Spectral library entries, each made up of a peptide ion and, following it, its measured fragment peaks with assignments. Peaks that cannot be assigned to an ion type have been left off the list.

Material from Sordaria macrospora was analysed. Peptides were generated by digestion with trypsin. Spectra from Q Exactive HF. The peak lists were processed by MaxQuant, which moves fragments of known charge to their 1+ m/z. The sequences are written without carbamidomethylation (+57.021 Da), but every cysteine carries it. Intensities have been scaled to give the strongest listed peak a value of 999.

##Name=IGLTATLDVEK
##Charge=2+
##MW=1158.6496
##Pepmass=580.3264
[86.097,999] "imm L/I"
[129.102,99] "y1-H2O"
[143.118,128] "a2"
[147.113,105] "y1"
[171.113,195] "b2"
[187.145,53] "internal-LT-CO"
[215.140,85] "internal-LT"
[276.155,81] "y2"
[375.227,58] "y3"
[490.254,59] "y4"
[704.383,160] "y6"
[775.422,196] "y7"
[876.459,371] "y8"
[1046.574,204] "y10"
Confidence in the match: highly likely

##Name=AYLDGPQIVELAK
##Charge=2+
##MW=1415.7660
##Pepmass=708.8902
[129.103,35] "y1-H2O"
[130.087,38] "y1-NH3"
[136.076,511] "imm Y"
[147.113,77] "y1"
[201.124,31] "y2-NH3"
[207.113,999] "a2"
[218.150,101] "y2"
[226.120,60] "internal-PQ"
[229.119,65] "internal-LD"
[235.108,706] "b2"
[249.160,81] "internal-YL-CO"
[277.155,29] "internal-YL"
[283.140,47] "internal-GPQ"
[286.139,40] "internal-LDG"
[331.234,73] "y3"
[339.204,38] "internal-PQI"
[348.192,42] "b3"
[392.181,39] "internal-YLD"
[396.225,39] "internal-GPQI"
[398.168,27] "internal-DGPQ"
[460.278,170] "y4"
[559.346,201] "y5"
[567.312,29] "internal-PQIVE"
[672.430,145] "y6"
[783.461,30] "y7-NH3"
[800.484,35] "y7"
[897.543,316] "y8"
[954.565,355] "y9"
[1069.591,436] "y10"
[1182.675,181] "y11"
Confidence in the match: almost certain

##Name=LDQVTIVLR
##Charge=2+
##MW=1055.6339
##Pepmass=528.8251
[74.061,52] "imm T"
[84.045,104] "imm Q-NH3"
[86.097,999] "imm L/I"
[101.072,298] "imm Q"
[175.120,239] "y1"
[200.140,86] "internal-QV-CO"
[201.124,173] "a2"
[215.140,56] "internal-TI"
[228.134,46] "internal-QV"
[229.119,160] "b2"
[244.093,118] "internal-DQ"
[271.177,65] "y2-NH3"
[288.204,82] "y2"
[357.177,251] "b3"
[387.272,201] "y3"
[500.357,141] "y4"
[601.405,709] "y5"
[700.473,350] "y6"
[810.521,218] "y7-H2O"
[811.511,78] "y7-NH3"
[828.531,191] "y7"
[943.563,153] "y8"
Confidence in the match: almost certain

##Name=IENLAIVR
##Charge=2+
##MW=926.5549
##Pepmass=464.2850
[72.082,272] "imm V"
[86.097,999] "imm L/I"
[175.119,219] "y1"
[200.140,135] "internal-NL-CO"
[215.140,294] "a2"
[228.134,58] "internal-NL"
[243.134,152] "b2"
[274.188,63] "y2"
[357.176,61] "b3"
[387.272,54] "y3"
[458.309,210] "y4"
[571.395,71] "y5"
[685.438,340] "y6"
[814.483,154] "y7"
Confidence in the match: almost certain